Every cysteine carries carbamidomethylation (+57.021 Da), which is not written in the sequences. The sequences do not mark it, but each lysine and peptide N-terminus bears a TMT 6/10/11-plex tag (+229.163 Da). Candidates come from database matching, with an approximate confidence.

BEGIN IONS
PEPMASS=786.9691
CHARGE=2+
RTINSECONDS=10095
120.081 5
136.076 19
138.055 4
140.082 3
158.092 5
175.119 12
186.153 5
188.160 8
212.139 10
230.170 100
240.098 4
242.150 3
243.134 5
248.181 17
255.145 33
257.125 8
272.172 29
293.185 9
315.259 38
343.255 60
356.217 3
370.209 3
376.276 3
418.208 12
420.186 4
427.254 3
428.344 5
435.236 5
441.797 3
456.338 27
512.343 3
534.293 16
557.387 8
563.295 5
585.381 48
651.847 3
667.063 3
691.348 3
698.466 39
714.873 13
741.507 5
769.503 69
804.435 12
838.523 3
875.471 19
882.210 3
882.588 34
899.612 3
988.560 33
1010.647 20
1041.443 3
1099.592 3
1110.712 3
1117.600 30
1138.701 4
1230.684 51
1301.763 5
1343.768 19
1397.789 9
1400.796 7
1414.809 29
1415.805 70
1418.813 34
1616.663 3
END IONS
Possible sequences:
1. LLELALQQYPR (confidence 99%)
Modifications: only the fixed ones
Formula: C70[13C]4H122N17[15N]O19
Calculated monoisotopic mass: 1571.9238 Da
Error: -0.1 ppm
Intensity explained: 72%
Source protein: DnaJ homolog subfamily C member 1 (DNAJC1, Q96KC8)
Protein positions: 504-514
Taxon: Homo sapiens
Fragment annotation: [(136.076, "Imm-Y"), (158.092, "y1-NH3"), (175.119, "y1"), (230.170, "cleaved tag"), (242.150, "internal-LQ"), (243.134, "internal-LE"), (255.145, "y2-NH3"), (257.125, "internal-QQ"), (272.172, "y2"), (315.259, "a1"), (343.255, "b1"), (356.217, "internal-LEL"), (370.209, "internal-LQQ"), (418.208, "y3-NH3"), (420.186, "internal-QQY"), (427.254, "internal-LELA"), (428.344, "a2"), (435.236, "y3"), (456.338, "b2"), (557.387, "a3"), (563.295, "y4"), (585.381, "b3"), (691.348, "y5"), (698.466, "b4"), (741.507, "a5"), (769.503, "b5"), (804.435, "y6"), (875.471, "y7"), (882.588, "b6"), (988.560, "y8"), (1010.647, "b7"), (1099.592, "y9-H2O"), (1110.712, "a8"), (1117.600, "y9"), (1138.701, "b8"), (1230.684, "y10"), (1301.763, "b9")]

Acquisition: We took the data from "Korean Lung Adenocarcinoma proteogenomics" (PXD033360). The sample derives from Homo sapiens. The sample: material: lung tissue; clinical group: never-smoker lung adenocarcinoma without EGFR or ALK alteration; extract: tryptic peptides, high-pH reversed-phase fraction, global proteome; fraction: 23. The protease used was trypsin. Run on Q Exactive, fragmented with HCD.